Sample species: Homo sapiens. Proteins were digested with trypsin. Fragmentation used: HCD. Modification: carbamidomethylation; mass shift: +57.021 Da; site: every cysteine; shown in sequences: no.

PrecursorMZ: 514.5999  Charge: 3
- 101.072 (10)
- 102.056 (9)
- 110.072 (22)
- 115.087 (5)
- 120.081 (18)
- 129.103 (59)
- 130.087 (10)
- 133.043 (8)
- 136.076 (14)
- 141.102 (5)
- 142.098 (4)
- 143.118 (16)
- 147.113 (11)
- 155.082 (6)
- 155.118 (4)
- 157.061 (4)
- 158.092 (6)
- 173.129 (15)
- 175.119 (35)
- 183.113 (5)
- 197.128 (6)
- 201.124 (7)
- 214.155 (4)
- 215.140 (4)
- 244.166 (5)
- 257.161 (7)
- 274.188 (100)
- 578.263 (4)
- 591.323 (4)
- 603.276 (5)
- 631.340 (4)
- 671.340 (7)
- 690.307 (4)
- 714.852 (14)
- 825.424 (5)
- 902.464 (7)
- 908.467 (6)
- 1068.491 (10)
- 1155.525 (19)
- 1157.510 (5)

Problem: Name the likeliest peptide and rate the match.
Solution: LSCSLRGHELDVR (firm)

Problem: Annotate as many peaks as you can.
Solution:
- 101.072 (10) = unknown
- 102.056 (9) = Imm-E
- 110.072 (22) = Imm-H
- 115.087 (5) = unknown
- 120.081 (18) = unknown
- 129.103 (59) = unknown
- 130.087 (10) = unknown
- 133.043 (8) = Imm-C(cam)
- 136.076 (14) = unknown
- 141.102 (5) = unknown
- 142.098 (4) = unknown
- 143.118 (16) = unknown
- 147.113 (11) = unknown
- 155.082 (6) = unknown
- 155.118 (4) = unknown
- 157.061 (4) = unknown
- 158.092 (6) = y1-NH3
- 173.129 (15) = a2
- 175.119 (35) = y1
- 183.113 (5) = b2-H2O
- 197.128 (6) = unknown
- 201.124 (7) = b2
- 214.155 (4) = unknown
- 215.140 (4) = unknown
- 244.166 (5) = unknown
- 257.161 (7) = y2-NH3
- 274.188 (100) = y2
- 578.263 (4) = unknown
- 591.323 (4) = y10++
- 603.276 (5) = unknown
- 631.340 (4) = y5
- 671.340 (7) = y11++
- 690.307 (4) = unknown
- 714.852 (14) = y12++
- 825.424 (5) = y7
- 902.464 (7) = unknown
- 908.467 (6) = unknown
- 1068.491 (10) = unknown
- 1155.525 (19) = unknown
- 1157.510 (5) = unknown

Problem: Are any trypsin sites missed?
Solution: Missed after R6; count 1.

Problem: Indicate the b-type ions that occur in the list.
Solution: b2.

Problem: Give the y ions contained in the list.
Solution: y1, y2, y5, y7, y10, y11 and y12.